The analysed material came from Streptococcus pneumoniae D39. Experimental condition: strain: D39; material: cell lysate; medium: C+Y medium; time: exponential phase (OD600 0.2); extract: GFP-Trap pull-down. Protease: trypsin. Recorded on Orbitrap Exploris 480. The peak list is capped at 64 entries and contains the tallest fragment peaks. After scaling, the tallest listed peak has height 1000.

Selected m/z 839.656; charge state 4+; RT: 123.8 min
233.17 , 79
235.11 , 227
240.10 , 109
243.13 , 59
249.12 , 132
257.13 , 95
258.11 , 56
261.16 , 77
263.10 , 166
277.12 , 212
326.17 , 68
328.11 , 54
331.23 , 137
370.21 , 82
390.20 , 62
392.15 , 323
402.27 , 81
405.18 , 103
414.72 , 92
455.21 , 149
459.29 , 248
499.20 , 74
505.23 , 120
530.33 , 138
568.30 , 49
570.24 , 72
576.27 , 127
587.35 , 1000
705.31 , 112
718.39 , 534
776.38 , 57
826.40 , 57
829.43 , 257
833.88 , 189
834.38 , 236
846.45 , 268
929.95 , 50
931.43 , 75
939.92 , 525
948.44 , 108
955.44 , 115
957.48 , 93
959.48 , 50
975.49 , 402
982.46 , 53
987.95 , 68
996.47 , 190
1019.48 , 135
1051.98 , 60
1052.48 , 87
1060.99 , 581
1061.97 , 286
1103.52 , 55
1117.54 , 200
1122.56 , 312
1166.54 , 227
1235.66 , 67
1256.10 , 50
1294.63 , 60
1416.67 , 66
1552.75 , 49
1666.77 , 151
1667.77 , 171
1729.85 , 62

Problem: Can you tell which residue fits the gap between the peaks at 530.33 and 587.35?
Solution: Here the gap is 57.02, a match for glycine (G) with its residue mass of 57.02.

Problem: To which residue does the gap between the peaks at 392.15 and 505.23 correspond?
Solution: A difference of 113.08 is observed; it matches leucine or isoleucine (L/I), residue mass 113.08.

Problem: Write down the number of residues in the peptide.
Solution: 30 residues.

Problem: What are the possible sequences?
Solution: DFELAEKDAFKQEDPDLEIFEQMGAGALAK
Reliability: very strong, 99%

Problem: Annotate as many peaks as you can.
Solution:
233.17,IF-CO internal
235.11,a2+
240.10,QE-H2O internal
243.13,EL internal
249.12,FE-CO internal
257.13,GAGA internal
258.11,QE internal
261.16,IF internal
263.10,b2+
277.12,FE internal
326.17,PDL internal
328.11,DPD internal
331.23,y3+
390.20,FEL internal
392.15,b3+
402.27,y4+
405.18,FEQ internal
455.21,PDLE internal
459.29,y5+
505.23,b4+
530.33,y6+
568.30,PDLEI internal
576.27,b5+
587.35,y7+
705.31,b6+
718.39,y8+
776.38,b13++
829.43,y9-NH3+
833.88,b14++
834.38,b14++ M+1
846.45,y9+
939.92,b16++
948.44,b8+
957.48,y10-H2O+
975.49,y10+
987.95,b17-NH3++
996.47,b17++
1019.48,b9+
1051.98,b18-H2O++
1052.48,b18-NH3++
1060.99,b18++
1117.54,b19++
1122.56,y11+
1166.54,b10+
1235.66,y12+
1294.63,b11+
1666.77,b14+
1667.77,b14+ M+1

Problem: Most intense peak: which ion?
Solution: The signal at m/z 587.35 corresponds to y7+, namely the last 7 residues (GAGALAK), charge 1+.

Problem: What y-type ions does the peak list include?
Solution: y3, y4, y5, y6, y7, y8, y9, y10, y11 and y12.